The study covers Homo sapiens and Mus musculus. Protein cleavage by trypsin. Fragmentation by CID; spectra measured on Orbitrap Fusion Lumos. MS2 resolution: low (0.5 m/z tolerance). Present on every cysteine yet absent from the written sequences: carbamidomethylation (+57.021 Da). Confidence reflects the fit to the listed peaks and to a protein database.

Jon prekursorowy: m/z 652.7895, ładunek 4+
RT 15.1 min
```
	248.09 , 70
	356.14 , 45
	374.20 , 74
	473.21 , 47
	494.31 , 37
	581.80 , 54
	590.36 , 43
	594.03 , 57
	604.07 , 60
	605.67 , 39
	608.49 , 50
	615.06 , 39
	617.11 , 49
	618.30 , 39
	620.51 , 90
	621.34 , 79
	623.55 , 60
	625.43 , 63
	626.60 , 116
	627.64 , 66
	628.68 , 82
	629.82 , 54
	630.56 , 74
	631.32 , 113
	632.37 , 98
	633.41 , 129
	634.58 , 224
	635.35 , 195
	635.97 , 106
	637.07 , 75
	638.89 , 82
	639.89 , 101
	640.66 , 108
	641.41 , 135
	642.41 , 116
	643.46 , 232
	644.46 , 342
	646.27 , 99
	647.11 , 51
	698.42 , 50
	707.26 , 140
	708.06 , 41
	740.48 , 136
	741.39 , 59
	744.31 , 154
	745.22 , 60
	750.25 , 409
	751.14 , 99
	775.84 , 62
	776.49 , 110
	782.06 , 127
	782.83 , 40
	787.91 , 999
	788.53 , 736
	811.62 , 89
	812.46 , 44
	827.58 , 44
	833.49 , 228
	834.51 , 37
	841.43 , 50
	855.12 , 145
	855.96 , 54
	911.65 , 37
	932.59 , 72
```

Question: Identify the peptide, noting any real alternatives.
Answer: SCIECHLSAAGQAREECVDKCK
P(correct): 0.99

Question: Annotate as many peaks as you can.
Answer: 740.48: y12^2; 775.84: y13^2; 811.62: y14^2; 855.12: y15^2; 911.65: y16^2; 707.26: y18^3; 750.25: y19^3; 787.91: y20^3; 248.09: b2; 631.32: y5-18

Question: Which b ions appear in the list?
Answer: b2.

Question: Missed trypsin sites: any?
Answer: The missed-cleavage count is 2, with no cut after R14 and K20.

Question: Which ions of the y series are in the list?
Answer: y12, y13, y14, y15, y16, y18, y19 and y20.